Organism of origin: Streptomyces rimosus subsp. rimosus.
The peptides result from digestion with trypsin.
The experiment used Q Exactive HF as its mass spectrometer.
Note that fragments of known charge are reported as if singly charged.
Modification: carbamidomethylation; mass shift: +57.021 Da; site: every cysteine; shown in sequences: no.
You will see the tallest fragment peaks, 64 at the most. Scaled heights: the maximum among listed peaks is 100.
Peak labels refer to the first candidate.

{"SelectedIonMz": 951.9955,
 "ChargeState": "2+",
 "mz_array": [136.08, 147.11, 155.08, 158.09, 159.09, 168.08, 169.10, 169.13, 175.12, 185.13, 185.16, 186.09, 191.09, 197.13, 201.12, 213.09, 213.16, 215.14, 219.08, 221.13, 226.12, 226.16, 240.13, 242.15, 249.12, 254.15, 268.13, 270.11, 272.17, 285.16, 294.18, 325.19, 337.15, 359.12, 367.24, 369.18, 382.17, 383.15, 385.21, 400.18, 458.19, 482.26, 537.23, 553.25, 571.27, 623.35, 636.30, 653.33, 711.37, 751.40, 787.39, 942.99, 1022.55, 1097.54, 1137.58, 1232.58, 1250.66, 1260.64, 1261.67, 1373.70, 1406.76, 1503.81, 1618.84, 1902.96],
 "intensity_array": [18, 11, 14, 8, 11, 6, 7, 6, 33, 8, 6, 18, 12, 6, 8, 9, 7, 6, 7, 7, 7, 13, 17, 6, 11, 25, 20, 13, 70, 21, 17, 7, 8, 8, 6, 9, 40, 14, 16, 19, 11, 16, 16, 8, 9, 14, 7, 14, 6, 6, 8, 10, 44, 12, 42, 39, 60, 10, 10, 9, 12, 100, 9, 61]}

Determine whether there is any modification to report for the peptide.
Yes, this peptide carries deamidation on N9.

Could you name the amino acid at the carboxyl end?
Lysine (K)

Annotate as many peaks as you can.
y1 +K (147.11); y2 +F (294.18); y5 +TDI (623.35); y6 +Q (751.40); y9 +GTL (1022.55); y10 +N[Deamidated] (1137.58); y11 +L (1250.66); y13 +GV (1406.76); y14 +P (1503.81); y15 +D (1618.84); b2 +QG (186.09); b3 +V (285.16); b4 +D (400.18); b7 +PGV (653.33); b2-H2O (168.08); b3-NH3 (268.13); b4-H2O (382.17); b4-NH3 (383.15); b6-NH3 (537.23); b7-NH3 (636.30); a2 (158.09); parent-H2O²⁺ (942.99); int PG (155.08); int VL-CO (185.16); int TL-H2O (197.13); int DP (213.09); int VL (213.16); int TL (215.14); int LQ (242.15); int DPG (270.11); int PGVL (367.24); int GVDP (369.18); int GVLN[Deamidated] (385.21); int PGVLN[Deamidated] (482.26)

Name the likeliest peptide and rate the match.
QGVDPGVLN[Deamidated]GTLQTDIFK (0.99)

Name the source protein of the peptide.
Methylmalonyl-CoA mutase (scpA2, A0ABY3YYR0), residues 176 to 193.

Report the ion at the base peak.
You are looking at y14 at m/z 1503.81, which corresponds to the last 14 residues (PGVLNGTLQTDIFK), charge 1+.

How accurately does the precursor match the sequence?
The calculated value is m/z 951.9940, and the resulting error is +1.6 ppm.

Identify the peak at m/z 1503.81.
It is y14 at m/z 1503.81: the last 14 residues (PGVLNGTLQTDIFK), charge 1+.